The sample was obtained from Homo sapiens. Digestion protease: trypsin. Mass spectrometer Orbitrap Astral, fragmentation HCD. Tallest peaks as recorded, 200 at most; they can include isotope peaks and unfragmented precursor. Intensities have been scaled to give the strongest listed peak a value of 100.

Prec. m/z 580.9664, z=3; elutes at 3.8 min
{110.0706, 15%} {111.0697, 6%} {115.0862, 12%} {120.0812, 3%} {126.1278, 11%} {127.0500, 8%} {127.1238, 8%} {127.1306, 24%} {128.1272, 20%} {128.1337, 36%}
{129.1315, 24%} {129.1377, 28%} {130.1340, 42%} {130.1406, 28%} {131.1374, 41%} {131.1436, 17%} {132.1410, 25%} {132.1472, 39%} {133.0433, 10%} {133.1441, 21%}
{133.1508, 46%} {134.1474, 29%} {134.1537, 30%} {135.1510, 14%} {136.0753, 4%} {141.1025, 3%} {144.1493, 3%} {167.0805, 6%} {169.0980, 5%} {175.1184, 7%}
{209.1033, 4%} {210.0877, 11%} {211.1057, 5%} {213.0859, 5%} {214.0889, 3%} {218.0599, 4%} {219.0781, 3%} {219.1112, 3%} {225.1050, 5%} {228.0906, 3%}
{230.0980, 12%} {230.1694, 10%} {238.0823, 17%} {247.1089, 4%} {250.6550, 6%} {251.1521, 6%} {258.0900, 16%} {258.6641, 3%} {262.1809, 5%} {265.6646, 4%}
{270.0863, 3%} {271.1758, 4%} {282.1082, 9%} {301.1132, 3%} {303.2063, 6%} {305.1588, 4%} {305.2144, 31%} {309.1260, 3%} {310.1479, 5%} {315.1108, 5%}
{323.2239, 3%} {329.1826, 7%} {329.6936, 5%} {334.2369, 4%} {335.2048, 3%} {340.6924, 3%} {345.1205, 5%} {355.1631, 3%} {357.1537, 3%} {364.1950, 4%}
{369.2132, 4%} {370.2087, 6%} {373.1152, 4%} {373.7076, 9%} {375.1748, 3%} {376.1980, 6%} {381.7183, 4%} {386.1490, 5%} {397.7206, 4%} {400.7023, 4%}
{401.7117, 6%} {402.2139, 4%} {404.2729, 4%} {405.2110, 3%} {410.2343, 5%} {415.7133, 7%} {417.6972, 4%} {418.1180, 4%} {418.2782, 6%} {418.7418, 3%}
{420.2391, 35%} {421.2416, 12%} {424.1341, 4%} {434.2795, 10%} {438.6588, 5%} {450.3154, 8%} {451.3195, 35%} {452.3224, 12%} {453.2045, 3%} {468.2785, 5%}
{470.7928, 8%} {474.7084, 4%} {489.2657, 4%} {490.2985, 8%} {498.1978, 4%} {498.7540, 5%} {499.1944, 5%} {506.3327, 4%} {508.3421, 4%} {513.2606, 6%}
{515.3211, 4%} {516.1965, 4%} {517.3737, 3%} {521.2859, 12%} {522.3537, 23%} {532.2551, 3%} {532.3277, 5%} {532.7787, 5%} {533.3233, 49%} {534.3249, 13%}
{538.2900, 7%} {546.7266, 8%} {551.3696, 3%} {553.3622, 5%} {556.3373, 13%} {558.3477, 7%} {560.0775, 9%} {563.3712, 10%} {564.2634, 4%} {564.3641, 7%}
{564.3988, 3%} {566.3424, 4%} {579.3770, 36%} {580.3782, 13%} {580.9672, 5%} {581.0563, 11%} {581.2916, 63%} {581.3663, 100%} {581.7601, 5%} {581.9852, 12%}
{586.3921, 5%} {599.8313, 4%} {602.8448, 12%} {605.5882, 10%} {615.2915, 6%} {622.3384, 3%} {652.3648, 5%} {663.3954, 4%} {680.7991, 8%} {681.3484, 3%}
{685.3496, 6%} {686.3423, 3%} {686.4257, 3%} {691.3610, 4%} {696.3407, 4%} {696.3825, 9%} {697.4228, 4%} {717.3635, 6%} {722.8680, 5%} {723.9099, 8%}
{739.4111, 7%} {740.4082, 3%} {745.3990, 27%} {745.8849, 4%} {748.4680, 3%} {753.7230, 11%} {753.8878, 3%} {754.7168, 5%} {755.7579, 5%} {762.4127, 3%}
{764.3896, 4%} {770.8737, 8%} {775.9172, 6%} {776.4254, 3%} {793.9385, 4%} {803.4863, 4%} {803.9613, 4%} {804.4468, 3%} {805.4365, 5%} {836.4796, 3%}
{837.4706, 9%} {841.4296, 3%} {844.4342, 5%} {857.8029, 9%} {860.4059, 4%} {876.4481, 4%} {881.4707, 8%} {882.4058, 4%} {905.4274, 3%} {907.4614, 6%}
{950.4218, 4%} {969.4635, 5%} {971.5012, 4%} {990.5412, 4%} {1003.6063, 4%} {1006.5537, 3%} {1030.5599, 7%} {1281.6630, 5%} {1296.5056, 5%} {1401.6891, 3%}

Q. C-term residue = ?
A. It is lysine (K).

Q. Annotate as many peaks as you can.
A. 126.1278 is reporter; 127.1238 is reporter; 127.1306 is reporter; 128.1272 is reporter; 128.1337 is reporter; 129.1315 is reporter; 129.1377 is reporter; 130.1340 is reporter; 130.1406 is reporter; 131.1374 is reporter; 131.1436 is reporter; 132.1410 is reporter; 132.1472 is reporter; 133.0433 is imm(C(cam)); 133.1441 is reporter; 133.1508 is reporter; 134.1474 is reporter; 134.1537 is reporter; 135.1510 is reporter; 305.2144 is tag ion; 315.1108 is int(PC[Carbamidomethyl]G); 370.2087 is y4²⁺; 373.1152 is int(PDC[Carbamidomethyl]); 386.1490 is int(PC[Carbamidomethyl]GA); 418.1180 is int(C[Carbamidomethyl]PC[Carbamidomethyl]); 418.7418 is y5²⁺; 420.2391 is b1; 421.2416 is b1+i; 451.3195 is y1; 452.3224 is y1+i; 498.7540 is y6²⁺; 515.3211 is b2-H2O; 522.3537 is y2; 533.3233 is b2; 534.3249 is b2+i; 580.9672 is precursor³⁺; 739.4111 is y4; 740.4082 is y4+i; 745.3990 is b4; 905.4274 is b5

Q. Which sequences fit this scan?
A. [TMTpro]-DIPDC[Carbamidomethyl]PC[Carbamidomethyl]GAK[TMTpro], confident

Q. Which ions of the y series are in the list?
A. y1, y2, y4, y5 and y6.